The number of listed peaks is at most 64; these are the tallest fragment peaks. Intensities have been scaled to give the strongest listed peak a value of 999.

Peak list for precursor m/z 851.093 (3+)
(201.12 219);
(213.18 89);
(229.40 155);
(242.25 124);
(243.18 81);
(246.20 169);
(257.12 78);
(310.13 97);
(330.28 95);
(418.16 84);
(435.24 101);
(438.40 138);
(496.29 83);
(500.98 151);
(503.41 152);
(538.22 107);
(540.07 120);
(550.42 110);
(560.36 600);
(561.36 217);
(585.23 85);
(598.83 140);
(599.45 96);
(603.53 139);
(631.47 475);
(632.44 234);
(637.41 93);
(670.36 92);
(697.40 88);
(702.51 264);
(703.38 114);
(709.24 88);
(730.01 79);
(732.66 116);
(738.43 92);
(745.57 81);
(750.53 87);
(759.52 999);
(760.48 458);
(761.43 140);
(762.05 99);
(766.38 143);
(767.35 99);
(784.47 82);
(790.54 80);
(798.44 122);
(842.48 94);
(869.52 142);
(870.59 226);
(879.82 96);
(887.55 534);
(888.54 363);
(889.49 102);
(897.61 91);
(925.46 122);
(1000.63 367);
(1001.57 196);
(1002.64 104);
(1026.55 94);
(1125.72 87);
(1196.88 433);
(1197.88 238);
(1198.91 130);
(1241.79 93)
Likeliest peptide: TVESFGYLEVETPVLQGAAGGAEAR
Certainty: firm, 99%
PTMs: none; Molecular formula: C112H175N29O39; Calculated mass: 2550.2602 Da; Intensity explained: 59%; Bond coverage: 14 of 24; Order not fixed by the main ion series: T1-E3, S4-Y7, L8-E9, E11-T12, G21-E23, A24-R25
What each peak is: 246.20 is y2, 330.28 is b3, 500.98 is y11++, 503.41 is y5, 550.42 is y12++, 560.36 is y6, 561.36 is y6 iso1, 631.47 is y7, 632.44 is y7 iso1, 702.51 is y8, 703.38 is y8 iso1, 759.52 is y9, 760.48 is y9 iso1, 784.47 is b7, 869.52 is y10-H2O or a8, 887.55 is y10, 888.54 is y10 iso1, 1000.63 is y11, 1001.57 is y11 iso1, 1026.55 is b9, 1125.72 is b10, 1196.88 is y13, 1197.88 is y13 iso1

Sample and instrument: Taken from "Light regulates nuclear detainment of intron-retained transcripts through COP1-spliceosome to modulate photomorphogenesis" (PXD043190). Taxon: Arabidopsis thaliana. Sample conditions: genotype: DCS4 overexpression (Flag tag); treatment: immunoprecipitation bait DCS4 (Flag tag). Proteins were proteolysed with trypsin. Mass spectrometer: Orbitrap Fusion. Fragmentation method: HCD. Low-resolution MS/MS; allow 0.5 m/z on fragment masses.